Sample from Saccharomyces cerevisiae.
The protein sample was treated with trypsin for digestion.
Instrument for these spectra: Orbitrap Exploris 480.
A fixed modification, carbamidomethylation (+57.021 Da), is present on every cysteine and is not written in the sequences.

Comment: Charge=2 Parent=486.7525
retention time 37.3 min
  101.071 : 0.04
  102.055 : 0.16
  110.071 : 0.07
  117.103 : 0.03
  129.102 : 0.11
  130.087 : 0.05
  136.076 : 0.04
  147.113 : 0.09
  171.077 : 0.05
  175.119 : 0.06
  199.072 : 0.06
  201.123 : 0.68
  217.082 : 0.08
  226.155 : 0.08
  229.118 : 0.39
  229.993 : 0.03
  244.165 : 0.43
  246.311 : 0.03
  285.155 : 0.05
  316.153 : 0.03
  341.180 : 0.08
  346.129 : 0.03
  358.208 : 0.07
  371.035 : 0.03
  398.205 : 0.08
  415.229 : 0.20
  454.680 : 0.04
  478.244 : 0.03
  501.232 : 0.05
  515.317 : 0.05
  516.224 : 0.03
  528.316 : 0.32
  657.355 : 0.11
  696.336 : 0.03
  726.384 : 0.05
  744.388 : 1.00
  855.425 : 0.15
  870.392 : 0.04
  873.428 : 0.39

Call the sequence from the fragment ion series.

For precursor m/z 486.7525 and charge 2+: neutral mass 971.490 Da.

The y-ion series, read from the C-terminus, with a start of 19.018 (water plus a proton):
y1 147.113: +128.095 = K
y2 244.165: +97.052 = P
y3 358.208: +114.043 = N
y4 415.229: +57.021 = G
y5 528.316: +113.087 = L/I
y6 657.355: +129.039 = E
y7 744.388: +87.033 = S
y8 873.428: +129.040 = possibly E
The last y ion falls 99.07 short of MH+, which corresponds to V

b ladder (N-terminus first), start = proton (1.007):
b2 229.118: +228.111 = maybe D + L/I, or E + V, or M + P; order not shown
b3 316.153: +87.035 = S

The steps fix V(129.040 Da)SELGNPK, where a mass stands for residues that they leave open. Any L could be I.

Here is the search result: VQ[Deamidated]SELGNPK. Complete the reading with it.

Gap 129.040 -> Q[Deamidated] (129.043)
Whole peptide: calculated 971.492 Da, measured 971.490.

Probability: 99%
Peak identities: immonium E 102.055; y1-H2O 129.102; y1-NH3 130.087; y1 147.113; Q[Deamidated]S-H2O internal 199.072; a2 201.123; Q[Deamidated]S internal 217.082; y2-H2O 226.155; b2 229.118; y2 244.165; LGN internal 285.155; b3 316.153; y3-NH3 341.180; y3 358.208; y4-NH3 398.205; y4 415.229; prec-NH3^2+ 478.244; y5 528.316; y6 657.355; y7-H2O 726.384; y7 744.388; y8-H2O 855.425; y8 873.428